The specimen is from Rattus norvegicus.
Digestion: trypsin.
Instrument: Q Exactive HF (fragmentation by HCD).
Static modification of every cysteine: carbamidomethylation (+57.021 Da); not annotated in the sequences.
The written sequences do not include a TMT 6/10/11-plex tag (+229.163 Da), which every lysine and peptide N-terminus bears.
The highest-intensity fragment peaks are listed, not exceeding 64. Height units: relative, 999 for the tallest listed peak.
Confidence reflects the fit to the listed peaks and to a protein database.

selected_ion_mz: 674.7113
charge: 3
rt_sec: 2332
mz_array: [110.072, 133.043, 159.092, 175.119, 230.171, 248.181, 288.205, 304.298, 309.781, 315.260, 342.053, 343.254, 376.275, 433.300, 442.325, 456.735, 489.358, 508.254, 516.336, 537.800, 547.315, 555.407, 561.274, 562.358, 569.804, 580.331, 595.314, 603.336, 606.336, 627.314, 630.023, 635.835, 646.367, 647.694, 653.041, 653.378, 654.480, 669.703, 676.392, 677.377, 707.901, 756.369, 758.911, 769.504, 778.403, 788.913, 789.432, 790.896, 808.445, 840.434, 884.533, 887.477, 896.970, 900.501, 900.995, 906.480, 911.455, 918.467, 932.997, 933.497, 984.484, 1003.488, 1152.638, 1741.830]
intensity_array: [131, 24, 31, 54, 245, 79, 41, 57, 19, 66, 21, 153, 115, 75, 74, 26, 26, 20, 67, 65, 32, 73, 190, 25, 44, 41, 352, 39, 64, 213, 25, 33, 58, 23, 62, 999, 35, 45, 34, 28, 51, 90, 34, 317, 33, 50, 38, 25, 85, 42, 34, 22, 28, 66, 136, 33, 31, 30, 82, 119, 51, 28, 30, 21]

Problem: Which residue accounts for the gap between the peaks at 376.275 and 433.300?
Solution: Taking the difference yields 57.025, in agreement with glycine (G), residue mass 57.021.

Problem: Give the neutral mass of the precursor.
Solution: The m/z less the proton mass (1.00728), all multiplied by 3, is 2021.112 Da.

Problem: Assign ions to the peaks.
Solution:
m/z 133.043: imm. C(cam)
m/z 230.171: cleaved tag
m/z 315.260: a1+
m/z 343.254: b1+
m/z 376.275: y1+
m/z 433.300: y2+
m/z 442.325: b2+
m/z 516.336: y3-CH4SO+
m/z 537.800: y7-CH4SO++
m/z 555.407: b3+
m/z 569.804: y7++
m/z 580.331: y3+
m/z 595.314: y8-CH4SO++
m/z 627.314: y8++
m/z 653.378: p-CH4SO+++
m/z 654.480: b4+
m/z 676.392: y4-NH3+
m/z 769.504: b5+
m/z 790.896: y11++
m/z 840.434: y12++
m/z 884.533: b6+
m/z 1152.638: b8-NH3+

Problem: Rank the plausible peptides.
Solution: IVLVDDRECLM[+15.9949]GK, 0.99

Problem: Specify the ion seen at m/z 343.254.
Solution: The signal at m/z 343.254 corresponds to b1+, namely the first residue (I), charge 1+.